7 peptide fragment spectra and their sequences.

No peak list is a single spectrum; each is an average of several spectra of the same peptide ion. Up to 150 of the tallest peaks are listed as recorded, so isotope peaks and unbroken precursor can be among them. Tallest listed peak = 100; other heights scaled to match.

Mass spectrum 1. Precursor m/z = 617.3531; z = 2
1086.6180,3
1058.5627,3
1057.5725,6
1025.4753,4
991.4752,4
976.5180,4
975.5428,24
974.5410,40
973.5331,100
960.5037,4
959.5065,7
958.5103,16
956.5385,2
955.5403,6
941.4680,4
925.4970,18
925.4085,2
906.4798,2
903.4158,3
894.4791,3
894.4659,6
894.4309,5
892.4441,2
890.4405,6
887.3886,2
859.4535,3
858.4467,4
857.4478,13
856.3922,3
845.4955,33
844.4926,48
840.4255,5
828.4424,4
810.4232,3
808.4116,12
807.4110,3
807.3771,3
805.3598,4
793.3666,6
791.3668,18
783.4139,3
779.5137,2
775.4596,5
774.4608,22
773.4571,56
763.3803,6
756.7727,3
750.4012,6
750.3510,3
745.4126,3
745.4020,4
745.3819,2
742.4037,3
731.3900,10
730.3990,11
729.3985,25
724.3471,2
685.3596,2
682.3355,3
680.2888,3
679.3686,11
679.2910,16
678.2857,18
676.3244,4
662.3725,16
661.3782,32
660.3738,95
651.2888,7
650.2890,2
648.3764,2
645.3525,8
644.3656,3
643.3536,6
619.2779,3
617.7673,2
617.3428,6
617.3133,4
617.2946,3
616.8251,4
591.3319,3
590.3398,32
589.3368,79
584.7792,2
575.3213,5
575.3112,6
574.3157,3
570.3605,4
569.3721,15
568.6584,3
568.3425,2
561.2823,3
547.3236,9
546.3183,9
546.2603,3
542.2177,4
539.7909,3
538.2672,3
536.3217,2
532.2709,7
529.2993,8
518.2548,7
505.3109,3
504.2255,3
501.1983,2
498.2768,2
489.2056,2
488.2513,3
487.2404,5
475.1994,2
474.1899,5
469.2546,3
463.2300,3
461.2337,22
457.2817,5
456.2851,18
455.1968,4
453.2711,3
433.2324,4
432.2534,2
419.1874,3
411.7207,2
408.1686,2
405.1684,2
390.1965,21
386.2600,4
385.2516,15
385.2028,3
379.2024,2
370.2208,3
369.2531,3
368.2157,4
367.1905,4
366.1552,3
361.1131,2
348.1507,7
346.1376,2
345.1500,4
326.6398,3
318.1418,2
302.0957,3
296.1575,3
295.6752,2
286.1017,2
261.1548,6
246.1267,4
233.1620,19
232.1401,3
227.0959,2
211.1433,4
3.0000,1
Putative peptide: FIEALAPIFGR (very high, 99%)
Modified residues: none
Peak assignments: {"232.1401": "y(2) +GR", "379.2024": "y(3) +F", "589.3368": "y(5) +PI", "660.3738": "y(6) +A", "773.4571": "y(7) +L", "844.4926": "y(8) +A", "973.5331": "y(9) +E", "1086.6180": "y(10) +I", "261.1548": "b(2) +FI", "390.1965": "b(3) +E", "461.2337": "b(4) +A", "574.3157": "b(5) +L", "645.3525": "b(6) +A", "742.4037": "b(7) +P", "643.3536": "y(6)-NH3", "233.1620": "a(2)", "433.2324": "a(4)", "546.3183": "a(5)", "617.3428": "precursor(2+)", "211.1433": "int(PI)", "385.2028": "int(EALA)", "590.3398": "y(5) M+1", "644.3656": "y(6)-NH3 M+1", "661.3782": "y(6) M+1", "662.3725": "y(6) M+2", "774.4608": "y(7) M+1", "775.4596": "y(7) M+2", "845.4955": "y(8) M+1", "974.5410": "y(9) M+1", "975.5428": "y(9) M+2"}

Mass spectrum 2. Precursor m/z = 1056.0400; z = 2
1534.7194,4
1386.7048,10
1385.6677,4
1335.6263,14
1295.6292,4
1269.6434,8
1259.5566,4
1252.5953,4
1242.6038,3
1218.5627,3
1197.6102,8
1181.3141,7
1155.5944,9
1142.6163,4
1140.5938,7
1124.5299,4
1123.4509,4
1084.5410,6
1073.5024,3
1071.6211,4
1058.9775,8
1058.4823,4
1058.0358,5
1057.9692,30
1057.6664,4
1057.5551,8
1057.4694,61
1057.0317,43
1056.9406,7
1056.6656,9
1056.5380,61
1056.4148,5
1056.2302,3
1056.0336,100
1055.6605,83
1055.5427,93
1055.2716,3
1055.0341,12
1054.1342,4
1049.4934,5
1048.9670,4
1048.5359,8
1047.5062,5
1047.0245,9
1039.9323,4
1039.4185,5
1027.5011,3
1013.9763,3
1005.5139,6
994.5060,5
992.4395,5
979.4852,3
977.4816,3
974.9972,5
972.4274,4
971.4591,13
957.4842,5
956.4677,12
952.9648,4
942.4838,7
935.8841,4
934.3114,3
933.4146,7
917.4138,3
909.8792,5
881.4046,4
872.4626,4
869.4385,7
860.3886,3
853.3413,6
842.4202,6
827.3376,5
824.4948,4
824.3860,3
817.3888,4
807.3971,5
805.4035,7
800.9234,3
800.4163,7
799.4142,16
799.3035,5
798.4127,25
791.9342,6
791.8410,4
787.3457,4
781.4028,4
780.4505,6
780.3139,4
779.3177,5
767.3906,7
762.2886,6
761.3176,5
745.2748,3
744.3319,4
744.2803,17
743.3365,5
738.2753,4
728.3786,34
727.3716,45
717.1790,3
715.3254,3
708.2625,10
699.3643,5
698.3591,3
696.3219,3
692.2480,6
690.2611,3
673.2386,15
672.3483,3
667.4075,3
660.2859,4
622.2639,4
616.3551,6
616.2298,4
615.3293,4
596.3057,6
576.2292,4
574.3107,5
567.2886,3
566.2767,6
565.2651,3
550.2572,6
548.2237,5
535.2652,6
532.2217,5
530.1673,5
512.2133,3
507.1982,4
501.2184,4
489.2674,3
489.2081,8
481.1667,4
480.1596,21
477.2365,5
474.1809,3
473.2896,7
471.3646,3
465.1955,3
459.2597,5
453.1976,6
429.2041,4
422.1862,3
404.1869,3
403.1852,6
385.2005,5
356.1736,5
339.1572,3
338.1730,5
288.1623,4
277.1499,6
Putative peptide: GSPATSIEVELASAAPGNAAAAR (high, 90%)
Modified residues: none
Peak assignments: {"459.2597": "y(5)", "727.3716": "y(8) +PGN", "798.4127": "y(9) +A", "869.4385": "y(10) +A", "956.4677": "y(11) +S", "1027.5011": "y(12) +A", "1140.5938": "y(13) +L", "1269.6434": "y(14) +E", "501.2184": "b(6)", "743.3365": "b(8) +IE", "842.4202": "b(9) +V", "971.4591": "b(10) +E", "1084.5410": "b(11) +L", "1155.5944": "b(12) +A", "1242.6038": "b(13) +S", "781.4028": "y(9)-NH3", "1252.5953": "y(14)-NH3", "974.9972": "y(21)-H2O(2+)", "596.3057": "b(7)-H2O", "824.3860": "b(9)-H2O", "1295.6292": "b(14)-H2O", "1056.5380": "a(11)", "1047.0245": "precursor-H2O(2+)", "1047.5062": "precursor-NH3(2+)", "1056.0336": "precursor(2+)", "728.3786": "y(8) M+1", "744.3319": "b(8) M+1", "799.4142": "y(9) M+1", "800.4163": "y(9) M+2", "957.4842": "y(11) M+1"}

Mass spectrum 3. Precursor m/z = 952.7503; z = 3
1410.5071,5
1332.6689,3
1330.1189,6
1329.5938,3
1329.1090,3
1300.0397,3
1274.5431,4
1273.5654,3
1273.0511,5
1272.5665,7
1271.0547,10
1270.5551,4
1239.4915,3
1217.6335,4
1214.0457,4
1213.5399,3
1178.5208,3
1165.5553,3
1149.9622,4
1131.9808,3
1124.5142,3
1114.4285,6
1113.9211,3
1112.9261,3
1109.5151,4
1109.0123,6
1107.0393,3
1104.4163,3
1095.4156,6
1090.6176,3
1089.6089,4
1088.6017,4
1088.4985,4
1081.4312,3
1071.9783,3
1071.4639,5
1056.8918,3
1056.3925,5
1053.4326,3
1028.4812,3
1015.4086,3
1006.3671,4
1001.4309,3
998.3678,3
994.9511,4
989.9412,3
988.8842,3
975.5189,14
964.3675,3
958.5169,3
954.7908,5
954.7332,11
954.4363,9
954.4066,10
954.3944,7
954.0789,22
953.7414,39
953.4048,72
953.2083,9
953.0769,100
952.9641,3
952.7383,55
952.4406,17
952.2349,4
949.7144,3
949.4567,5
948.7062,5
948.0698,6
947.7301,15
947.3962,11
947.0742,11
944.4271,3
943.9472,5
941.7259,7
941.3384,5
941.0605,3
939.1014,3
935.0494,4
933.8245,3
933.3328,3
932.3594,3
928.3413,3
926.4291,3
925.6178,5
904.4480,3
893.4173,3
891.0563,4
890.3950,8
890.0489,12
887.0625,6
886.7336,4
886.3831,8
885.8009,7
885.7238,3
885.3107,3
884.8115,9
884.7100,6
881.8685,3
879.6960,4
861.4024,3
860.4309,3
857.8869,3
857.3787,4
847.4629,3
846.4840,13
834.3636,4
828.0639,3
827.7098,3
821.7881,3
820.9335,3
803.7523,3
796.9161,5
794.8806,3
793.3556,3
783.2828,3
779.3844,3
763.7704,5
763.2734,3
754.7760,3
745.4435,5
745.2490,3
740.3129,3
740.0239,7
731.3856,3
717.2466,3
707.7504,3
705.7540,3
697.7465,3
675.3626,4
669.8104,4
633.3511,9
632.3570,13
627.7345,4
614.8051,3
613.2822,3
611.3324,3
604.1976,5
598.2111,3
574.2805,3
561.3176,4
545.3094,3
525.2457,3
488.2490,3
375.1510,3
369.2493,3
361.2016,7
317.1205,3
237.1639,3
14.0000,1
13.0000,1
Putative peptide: GMQN(deam)GDDGKDDFENDELETLATVVDK (high, 85%); or GMQNGDDGKDDFEN(deam)DELETLATVVDK (very low, 5%)
Modified residues: deamidation on N4
Peak assignments for the first candidate: {"361.2016": "y(3) +VDK", "561.3176": "y(5) +TV", "632.3570": "y(6) +A", "745.4435": "y(7) +L", "846.4840": "y(8) +T", "975.5189": "y(9) +E", "488.2490": "y(9)(2+)", "1088.6017": "y(10) +L", "1217.6335": "y(11) +E", "1332.6689": "y(12) +D", "1270.5551": "y(23)(2+)", "890.0489": "y(24)(3+) +Q", "317.1205": "b(3) +GMQ", "604.1976": "b(6) +N(deam)GD", "1410.5071": "b(13)", "705.7540": "b(13)(2+)", "884.8115": "b(16)(2+) +NDE", "941.3384": "b(17)(2+) +L", "1056.3925": "b(19)(2+) +ET", "1112.9261": "b(20)(2+) +L", "958.5169": "y(9)-NH3", "779.3844": "y(14)-H2O(2+)", "932.3594": "b(17)-H2O(2+)", "1104.4163": "b(20)-NH3(2+)", "1239.4915": "b(23)-H2O(2+)", "947.0742": "precursor-NH3(3+)", "952.7383": "precursor(3+)", "633.3511": "y(6) M+1", "885.3107": "b(16)(2+) M+1", "890.3950": "y(24)(3+) M+1", "947.3962": "precursor-NH3(3+) M+1", "947.7301": "precursor-NH3(3+) M+2", "948.0698": "precursor-NH3(3+) M+3", "953.0769": "precursor(3+) M+1", "953.4048": "precursor(3+) M+2", "953.7414": "precursor(3+) M+3", "1056.8918": "b(19)(2+) M+1", "1089.6089": "y(10) M+1", "1090.6176": "y(10) M+2", "1271.0547": "y(23)(2+) M+1"}

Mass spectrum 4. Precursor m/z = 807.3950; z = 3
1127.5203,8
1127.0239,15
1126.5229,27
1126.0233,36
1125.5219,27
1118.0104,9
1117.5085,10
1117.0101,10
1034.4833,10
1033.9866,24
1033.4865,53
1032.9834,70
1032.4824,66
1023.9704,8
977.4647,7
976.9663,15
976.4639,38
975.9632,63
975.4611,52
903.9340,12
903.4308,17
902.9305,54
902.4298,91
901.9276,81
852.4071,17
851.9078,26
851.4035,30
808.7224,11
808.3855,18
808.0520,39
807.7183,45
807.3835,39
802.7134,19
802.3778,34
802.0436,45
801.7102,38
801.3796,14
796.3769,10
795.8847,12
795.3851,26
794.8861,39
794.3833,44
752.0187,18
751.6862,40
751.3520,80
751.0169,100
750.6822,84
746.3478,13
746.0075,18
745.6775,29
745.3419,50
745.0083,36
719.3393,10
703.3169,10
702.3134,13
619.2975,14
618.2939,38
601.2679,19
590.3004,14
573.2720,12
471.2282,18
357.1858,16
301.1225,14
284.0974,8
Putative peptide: GIWNFTNPGAVSHNEILEMYK (high, 90%)
Modified residues: none
Peak assignments: {"794.3833": "y(14)(2+)", "851.4035": "y(15)(2+) +N", "901.9276": "y(16)(2+) +T", "975.4611": "y(17)(2+) +F", "1032.4824": "y(18)(2+) +N", "1125.5219": "y(19)(2+) +W", "750.6822": "y(19)(3+)", "357.1858": "b(3) +GIW", "471.2282": "b(4) +N", "618.2939": "b(5) +F", "719.3393": "b(6) +T", "1023.9704": "y(18)-NH3(2+)", "1117.0101": "y(19)-NH3(2+)", "601.2679": "b(5)-NH3", "702.3134": "b(6)-NH3", "590.3004": "a(5)", "801.3796": "precursor-H2O(3+)", "801.7102": "precursor-NH3(3+)", "807.3835": "precursor(3+)", "301.1225": "int(WN)", "619.2975": "b(5) M+1", "703.3169": "b(6)-NH3 M+1", "751.0169": "y(19)(3+) M+1", "751.3520": "y(19)(3+) M+2", "751.6862": "y(19)(3+) M+3", "794.8861": "y(14)(2+) M+1", "795.3851": "y(14)(2+) M+2", "795.8847": "y(14)(2+) M+3", "802.0436": "precursor-NH3(3+) M+1", "802.3778": "precursor-NH3(3+) M+2", "802.7134": "precursor-NH3(3+) M+3", "807.7183": "precursor(3+) M+1", "808.0520": "precursor(3+) M+2", "808.3855": "precursor(3+) M+3", "851.9078": "y(15)(2+) M+1", "852.4071": "y(15)(2+) M+2", "902.4298": "y(16)(2+) M+1", "902.9305": "y(16)(2+) M+2", "903.4308": "y(16)(2+) M+3", "975.9632": "y(17)(2+) M+1", "976.4639": "y(17)(2+) M+2", "976.9663": "y(17)(2+) M+3", "1032.9834": "y(18)(2+) M+1", "1033.4865": "y(18)(2+) M+2", "1033.9866": "y(18)(2+) M+3", "1117.5085": "y(19)-NH3(2+) M+1", "1118.0104": "y(19)-NH3(2+) M+2", "1126.0233": "y(19)(2+) M+1", "1126.5229": "y(19)(2+) M+2", "1127.0239": "y(19)(2+) M+3"}

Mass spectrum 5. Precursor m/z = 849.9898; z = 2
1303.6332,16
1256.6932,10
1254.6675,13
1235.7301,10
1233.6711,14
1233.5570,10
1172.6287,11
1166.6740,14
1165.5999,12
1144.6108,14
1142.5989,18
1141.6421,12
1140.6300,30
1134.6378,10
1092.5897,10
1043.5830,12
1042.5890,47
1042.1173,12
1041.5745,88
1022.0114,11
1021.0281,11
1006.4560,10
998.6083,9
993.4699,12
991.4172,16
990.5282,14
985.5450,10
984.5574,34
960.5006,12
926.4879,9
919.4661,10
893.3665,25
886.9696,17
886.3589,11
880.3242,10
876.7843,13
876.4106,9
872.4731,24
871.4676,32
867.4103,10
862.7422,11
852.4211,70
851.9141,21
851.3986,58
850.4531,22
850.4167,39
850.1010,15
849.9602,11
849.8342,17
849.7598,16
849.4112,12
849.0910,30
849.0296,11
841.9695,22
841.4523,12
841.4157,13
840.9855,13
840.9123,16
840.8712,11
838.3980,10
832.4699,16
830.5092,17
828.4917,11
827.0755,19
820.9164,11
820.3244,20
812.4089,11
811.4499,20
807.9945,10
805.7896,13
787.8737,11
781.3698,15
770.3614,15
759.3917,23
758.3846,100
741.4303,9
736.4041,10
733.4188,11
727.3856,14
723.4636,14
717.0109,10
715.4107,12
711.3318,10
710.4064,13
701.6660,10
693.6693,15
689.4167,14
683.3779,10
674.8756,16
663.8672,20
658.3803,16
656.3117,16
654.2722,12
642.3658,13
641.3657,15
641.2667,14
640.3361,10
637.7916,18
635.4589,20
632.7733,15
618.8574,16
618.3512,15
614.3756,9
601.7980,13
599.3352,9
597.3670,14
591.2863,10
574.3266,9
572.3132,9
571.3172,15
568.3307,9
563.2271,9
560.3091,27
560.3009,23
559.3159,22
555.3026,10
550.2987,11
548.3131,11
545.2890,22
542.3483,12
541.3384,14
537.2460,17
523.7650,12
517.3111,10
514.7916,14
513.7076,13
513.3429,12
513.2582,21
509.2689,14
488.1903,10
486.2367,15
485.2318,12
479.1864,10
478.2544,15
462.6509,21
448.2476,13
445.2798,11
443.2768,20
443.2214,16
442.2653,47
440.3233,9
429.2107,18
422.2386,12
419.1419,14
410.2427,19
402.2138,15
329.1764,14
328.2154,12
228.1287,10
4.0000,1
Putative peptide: FAIINVGLLGC(cam)VPVAR (very high, 99%)
Modified residues: carbamidomethylation on C11
Peak assignments: {"442.2653": "y(4)", "541.3384": "y(5) +V", "758.3846": "y(7) +GC(cam)", "871.4676": "y(8) +L", "984.5574": "y(9) +L", "1041.5745": "y(10) +G", "1140.6300": "y(11) +V", "1254.6675": "y(12) +N", "445.2798": "b(4)", "559.3159": "b(5) +N", "658.3803": "b(6) +V", "715.4107": "b(7) +G", "828.4917": "b(8) +L", "998.6083": "b(10) +LG", "641.3657": "b(6)-NH3", "811.4499": "b(8)-NH3", "840.9855": "precursor-H2O(2+)", "841.4523": "precursor-NH3(2+)", "759.3917": "y(7) M+1", "872.4731": "y(8) M+1", "985.5450": "y(9) M+1", "1042.5890": "y(10) M+1", "1043.5830": "y(10) M+2", "1141.6421": "y(11) M+1"}

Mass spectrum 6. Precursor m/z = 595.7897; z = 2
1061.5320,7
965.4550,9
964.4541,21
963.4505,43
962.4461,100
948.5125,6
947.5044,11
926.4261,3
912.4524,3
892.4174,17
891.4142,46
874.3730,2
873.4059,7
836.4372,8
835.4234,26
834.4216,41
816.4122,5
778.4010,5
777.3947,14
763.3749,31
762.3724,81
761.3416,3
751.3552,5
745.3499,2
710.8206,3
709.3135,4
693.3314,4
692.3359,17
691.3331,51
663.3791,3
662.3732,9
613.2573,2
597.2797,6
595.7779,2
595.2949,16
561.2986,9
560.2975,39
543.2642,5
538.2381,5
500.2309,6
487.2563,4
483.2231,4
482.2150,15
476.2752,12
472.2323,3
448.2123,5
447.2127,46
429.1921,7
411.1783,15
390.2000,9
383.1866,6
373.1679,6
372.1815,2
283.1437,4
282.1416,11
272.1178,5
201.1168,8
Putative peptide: EVAEAMLGQDK (very high, 99%)
Modified residues: none
Peak assignments: {"390.2000": "y(3) +QDK", "447.2127": "y(4) +G", "560.2975": "y(5) +L", "691.3331": "y(6) +M", "762.3724": "y(7) +A", "891.4142": "y(8) +E", "962.4461": "y(9) +A", "1061.5320": "y(10) +V", "429.1921": "b(4)", "500.2309": "b(5) +A", "372.1815": "y(3)-H2O", "373.1679": "y(3)-NH3", "543.2642": "y(5)-NH3", "745.3499": "y(7)-NH3", "873.4059": "y(8)-H2O", "874.3730": "y(8)-NH3", "282.1416": "b(3)-H2O", "411.1783": "b(4)-H2O", "482.2150": "b(5)-H2O", "613.2573": "b(6)-H2O", "201.1168": "a(2)", "472.2323": "a(5)", "595.7779": "precursor(2+)", "272.1178": "int(AEA)", "283.1437": "b(3)-H2O M+1", "448.2123": "y(4) M+1", "483.2231": "b(5)-H2O M+1", "561.2986": "y(5) M+1", "692.3359": "y(6) M+1", "693.3314": "y(6) M+2", "763.3749": "y(7) M+1", "892.4174": "y(8) M+1", "963.4505": "y(9) M+1", "964.4541": "y(9) M+2", "965.4550": "y(9) M+3"}

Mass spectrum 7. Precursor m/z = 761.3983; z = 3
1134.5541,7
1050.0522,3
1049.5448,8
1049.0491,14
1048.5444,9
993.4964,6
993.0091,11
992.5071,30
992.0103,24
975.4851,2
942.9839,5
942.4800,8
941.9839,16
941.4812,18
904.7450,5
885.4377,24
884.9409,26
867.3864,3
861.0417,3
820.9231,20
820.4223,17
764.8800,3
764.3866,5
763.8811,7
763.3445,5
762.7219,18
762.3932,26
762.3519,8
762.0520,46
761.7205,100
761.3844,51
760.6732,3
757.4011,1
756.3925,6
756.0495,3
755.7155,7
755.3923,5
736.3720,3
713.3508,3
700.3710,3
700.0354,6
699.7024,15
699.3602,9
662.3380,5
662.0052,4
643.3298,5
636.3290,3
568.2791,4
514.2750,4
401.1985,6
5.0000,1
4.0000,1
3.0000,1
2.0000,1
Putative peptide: GELTLELTYKPFKEEDIEK (high, 90%)
Modified residues: none
Peak assignments: {"1134.5541": "y(9)", "713.3508": "y(11)(2+) +YK", "763.8811": "y(12)(2+) +T", "820.4223": "y(13)(2+) +L", "884.9409": "y(14)(2+) +E", "941.4812": "y(15)(2+) +L", "992.0103": "y(16)(2+) +T", "1048.5444": "y(17)(2+) +L", "699.3602": "y(17)(3+)", "401.1985": "b(4)", "514.2750": "b(5) +L", "643.3298": "b(6) +E", "756.3925": "b(7) +L", "755.3923": "precursor-H2O(3+)", "755.7155": "precursor-NH3(3+)", "761.3844": "precursor(3+)", "699.7024": "y(17)(3+) M+1", "700.0354": "y(17)(3+) M+2", "700.3710": "y(17)(3+) M+3", "756.0495": "precursor-NH3(3+) M+1", "757.4011": "b(7) M+1", "761.7205": "precursor(3+) M+1", "762.0520": "precursor(3+) M+2", "762.3932": "precursor(3+) M+3", "764.3866": "y(12)(2+) M+1", "764.8800": "y(12)(2+) M+2", "820.9231": "y(13)(2+) M+1", "885.4377": "y(14)(2+) M+1", "941.9839": "y(15)(2+) M+1", "942.4800": "y(15)(2+) M+2", "942.9839": "y(15)(2+) M+3", "992.5071": "y(16)(2+) M+1", "993.0091": "y(16)(2+) M+2", "993.4964": "y(16)(2+) M+3", "1049.0491": "y(17)(2+) M+1", "1049.5448": "y(17)(2+) M+2", "1050.0522": "y(17)(2+) M+3"}

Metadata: Sample origin: Zea mays. The technique used to fragment the peptides was CID.